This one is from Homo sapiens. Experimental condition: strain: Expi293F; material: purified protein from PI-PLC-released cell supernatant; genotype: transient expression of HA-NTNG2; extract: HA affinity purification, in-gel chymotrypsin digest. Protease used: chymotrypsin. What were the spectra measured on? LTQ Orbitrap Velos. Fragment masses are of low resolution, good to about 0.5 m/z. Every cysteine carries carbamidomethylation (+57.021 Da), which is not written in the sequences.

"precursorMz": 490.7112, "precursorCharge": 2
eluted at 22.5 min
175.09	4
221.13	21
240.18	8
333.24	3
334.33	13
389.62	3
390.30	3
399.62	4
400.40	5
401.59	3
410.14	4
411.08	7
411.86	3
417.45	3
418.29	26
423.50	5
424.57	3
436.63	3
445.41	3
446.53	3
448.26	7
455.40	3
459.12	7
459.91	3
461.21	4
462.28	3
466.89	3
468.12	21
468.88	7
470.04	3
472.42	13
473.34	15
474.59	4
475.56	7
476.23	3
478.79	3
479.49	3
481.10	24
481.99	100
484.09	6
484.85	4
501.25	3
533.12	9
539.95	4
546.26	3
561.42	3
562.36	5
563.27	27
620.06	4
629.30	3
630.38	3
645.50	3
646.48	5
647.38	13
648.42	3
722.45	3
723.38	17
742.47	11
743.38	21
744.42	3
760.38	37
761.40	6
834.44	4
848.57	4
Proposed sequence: GTVCDDKW
ID confidence: 0.99
PTMs: only the fixed ones | Molecular formula: C41H61N11O15S | Precursor error: +0.9 ppm | Share of listed intensity explained: 36% | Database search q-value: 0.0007 | Protein: Lysyl oxidase homolog 2 (LOXL2, Q9Y4K0) | Position in protein: 348-355 | Protein's organism: Homo sapiens | Precursor neutral mass: 979.408 Da
Annotation: 481.99 precursor-H2O 2+; 563.27 y4; 418.29 b4; 723.38 y5; 533.12 b5; 240.18 b3-H2O; 448.26 y3; 546.26 y4-NH3; 333.24 y2